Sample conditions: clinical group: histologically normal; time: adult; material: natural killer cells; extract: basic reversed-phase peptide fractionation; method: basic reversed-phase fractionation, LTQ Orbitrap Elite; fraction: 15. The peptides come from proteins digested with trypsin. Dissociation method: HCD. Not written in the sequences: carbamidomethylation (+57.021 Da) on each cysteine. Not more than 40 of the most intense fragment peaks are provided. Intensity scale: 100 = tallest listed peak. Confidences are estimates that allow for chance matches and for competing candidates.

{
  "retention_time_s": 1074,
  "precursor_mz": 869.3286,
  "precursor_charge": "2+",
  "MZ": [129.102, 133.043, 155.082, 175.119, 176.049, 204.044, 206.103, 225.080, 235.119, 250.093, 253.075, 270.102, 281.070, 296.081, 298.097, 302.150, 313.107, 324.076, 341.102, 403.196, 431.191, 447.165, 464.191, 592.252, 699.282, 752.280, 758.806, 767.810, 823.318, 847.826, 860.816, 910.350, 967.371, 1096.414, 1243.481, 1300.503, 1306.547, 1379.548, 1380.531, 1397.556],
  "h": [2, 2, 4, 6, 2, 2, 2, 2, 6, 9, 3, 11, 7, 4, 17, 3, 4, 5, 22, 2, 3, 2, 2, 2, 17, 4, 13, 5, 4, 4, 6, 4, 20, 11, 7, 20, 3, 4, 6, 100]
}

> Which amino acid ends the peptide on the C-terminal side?
Residue: arginine (R).

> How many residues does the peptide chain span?
Peptide length = 14 residues.

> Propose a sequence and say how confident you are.
(carb)-CHPGFEGSACQCER
Estimated probability: 99%

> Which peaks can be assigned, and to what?
133.043 imm C(cam), 155.082 internal PG, 175.119 y1, 176.049 a1, 204.044 b1, 235.119 internal HP, 302.150 internal PGF, 313.107 a2, 341.102 b2, 431.191 internal PGFE, 447.165 y3-NH3, 464.191 y3, 592.252 y4, 699.282 y12²⁺, 752.280 y5, 758.806 y13-H2O²⁺, 767.810 y13²⁺, 823.318 y6, 860.816 p-NH3²⁺, 910.350 y7, 967.371 y8, 1096.414 y9, 1243.481 y10, 1300.503 y11, 1379.548 y12-H2O, 1380.531 y12-NH3, 1397.556 y12

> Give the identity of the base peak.
The peak at m/z 1397.556 is assigned to y12, which represents the last 12 residues (PGFEGSACQCER), charge 1+.

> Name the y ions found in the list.
y1, y3, y4, y5, y6, y7, y8, y9, y10, y11, y12 and y13.